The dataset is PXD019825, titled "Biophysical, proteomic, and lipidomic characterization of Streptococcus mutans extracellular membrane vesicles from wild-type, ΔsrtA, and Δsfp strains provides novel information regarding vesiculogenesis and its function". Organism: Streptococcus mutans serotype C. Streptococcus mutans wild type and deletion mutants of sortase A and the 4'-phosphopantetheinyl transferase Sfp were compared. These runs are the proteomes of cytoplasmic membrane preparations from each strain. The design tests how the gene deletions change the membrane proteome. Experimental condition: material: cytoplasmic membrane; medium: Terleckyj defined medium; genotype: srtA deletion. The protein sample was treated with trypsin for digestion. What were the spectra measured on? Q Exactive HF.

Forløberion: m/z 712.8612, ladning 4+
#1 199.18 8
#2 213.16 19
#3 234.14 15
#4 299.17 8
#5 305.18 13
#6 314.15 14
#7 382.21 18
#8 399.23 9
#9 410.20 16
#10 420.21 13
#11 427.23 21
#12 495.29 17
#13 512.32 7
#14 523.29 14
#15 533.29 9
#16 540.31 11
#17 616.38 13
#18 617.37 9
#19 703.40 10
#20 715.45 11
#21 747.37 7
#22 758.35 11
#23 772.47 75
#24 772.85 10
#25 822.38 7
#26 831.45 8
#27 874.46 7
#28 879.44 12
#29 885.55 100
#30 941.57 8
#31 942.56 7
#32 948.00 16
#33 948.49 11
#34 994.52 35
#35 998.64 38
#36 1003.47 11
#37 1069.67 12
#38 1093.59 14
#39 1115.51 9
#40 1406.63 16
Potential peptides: {"VLGSWVDLREGDSFGHVYQAVIDASK": 0.90}
PTMs: none
Molecular formula: C128H194N34O40
Theoretical neutral mass: 2847.4192 Da
Precursor error: -1.2 ppm
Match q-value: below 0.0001
Annotated peaks: {"213.16": "b2", "234.14": "y2", "299.17": "QAV internal", "305.18": "y3", "399.23": "LRE internal", "420.21": "y4", "533.29": "y5", "703.40": "y7", "831.45": "y8", "879.44": "y24+++", "994.52": "y9", "1093.59": "y10"}